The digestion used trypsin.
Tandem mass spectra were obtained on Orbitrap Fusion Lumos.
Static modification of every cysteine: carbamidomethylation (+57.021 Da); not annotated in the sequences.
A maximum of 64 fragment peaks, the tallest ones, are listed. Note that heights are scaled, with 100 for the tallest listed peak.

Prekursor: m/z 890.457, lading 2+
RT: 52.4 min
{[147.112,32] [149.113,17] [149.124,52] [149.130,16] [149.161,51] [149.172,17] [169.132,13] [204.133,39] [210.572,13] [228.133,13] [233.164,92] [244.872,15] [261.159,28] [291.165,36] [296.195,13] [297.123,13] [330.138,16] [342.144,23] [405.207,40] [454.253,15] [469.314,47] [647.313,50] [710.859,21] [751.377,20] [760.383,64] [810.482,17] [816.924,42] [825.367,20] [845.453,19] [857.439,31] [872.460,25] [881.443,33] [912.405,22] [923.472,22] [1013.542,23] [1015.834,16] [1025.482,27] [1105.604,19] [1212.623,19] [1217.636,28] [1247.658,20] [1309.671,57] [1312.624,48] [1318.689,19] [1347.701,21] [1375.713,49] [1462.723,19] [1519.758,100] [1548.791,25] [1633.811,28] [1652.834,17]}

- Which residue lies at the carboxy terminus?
  Residue: lysine (K).

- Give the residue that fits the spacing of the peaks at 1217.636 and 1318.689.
  The gap is 101.053, which matches threonine (T), residue mass 101.048.

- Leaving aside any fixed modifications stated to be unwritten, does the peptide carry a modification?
  None to report.

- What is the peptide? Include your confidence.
  FLGSGTGFRPIGGGAGGSGK (almost certain)

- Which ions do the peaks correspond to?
  * 147.112 = y1
* 204.133 = y2
* 228.133 = internal IGG
* 233.164 = a2
* 261.159 = b2
* 291.165 = y3
* 405.207 = b4
* 647.313 = y9
* 751.377 = y18-H2O^2
* 760.383 = y10
* 816.924 = y19^2
* 857.439 = y11
* 881.443 = precursor-H2O^2
* 923.472 = b9
* 1013.542 = y12
* 1217.636 = y14
* 1247.658 = b13
* 1318.689 = y15
* 1375.713 = b15
* 1462.723 = y17
* 1519.758 = y18
* 1633.811 = b19
Likely co-fragmented peptide: SSPVVSTVLSGSSGSSSTR/2 at m/z 891.44, with y9 825.367, y10 912.405, y11 1025.482, y14 1312.624